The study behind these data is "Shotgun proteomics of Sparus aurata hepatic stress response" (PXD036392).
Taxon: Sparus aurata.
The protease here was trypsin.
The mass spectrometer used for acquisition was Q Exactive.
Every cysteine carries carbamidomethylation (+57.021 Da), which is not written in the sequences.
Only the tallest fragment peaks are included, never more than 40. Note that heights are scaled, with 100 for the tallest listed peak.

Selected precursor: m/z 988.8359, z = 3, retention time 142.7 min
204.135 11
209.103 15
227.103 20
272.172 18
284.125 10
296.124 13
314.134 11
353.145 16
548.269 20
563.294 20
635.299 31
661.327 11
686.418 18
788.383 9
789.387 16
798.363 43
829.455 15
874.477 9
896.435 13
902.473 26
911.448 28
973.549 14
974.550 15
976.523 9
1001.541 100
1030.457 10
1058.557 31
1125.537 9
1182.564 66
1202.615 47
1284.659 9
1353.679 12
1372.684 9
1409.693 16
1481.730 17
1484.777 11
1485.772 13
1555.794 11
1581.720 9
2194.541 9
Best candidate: RLFEDQIVGPESIANIGDVLYSGTADGK
Match probability: 99%
Modified residues: none
Monoisotopic mass: 2963.4876 Da
Precursor error: -0.6 ppm
Intensity explained: 72%
Bonds covered: 15 of 27
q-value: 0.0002
From protein: Adipocyte plasma membrane-associated protein (APMAP, A0A671Y6K2)
Residues: 92-119
Taxon: Sparus aurata
Observed mass: 2963.486 Da
Ions assigned:
204.135 11 y2
209.103 15 unassigned
227.103 20 internal PE
272.172 18 unassigned
284.125 10 internal GPE
296.124 13 internal PES-18
314.134 11 internal PES
353.145 16 unassigned
548.269 20 y6
563.294 20 unassigned
635.299 31 y7
661.327 11 b5
686.418 18 unassigned
788.383 9 unassigned
789.387 16 b6
798.363 43 y8
829.455 15 unassigned
874.477 9 a7
896.435 13 y18-18^2
902.473 26 b7
911.448 28 y9
973.549 14 a8
974.550 15 a8 isotope
976.523 9 unassigned
1001.541 100 b8
1030.457 10 unassigned
1058.557 31 b9
1125.537 9 y11
1182.564 66 y12
1202.615 47 unassigned
1284.659 9 b11
1353.679 12 b12-18
1372.684 9 b26-17^2
1409.693 16 y14
1481.730 17 unassigned
1484.777 11 b13
1485.772 13 b13 isotope
1555.794 11 unassigned
1581.720 9 unassigned
2194.541 9 unassigned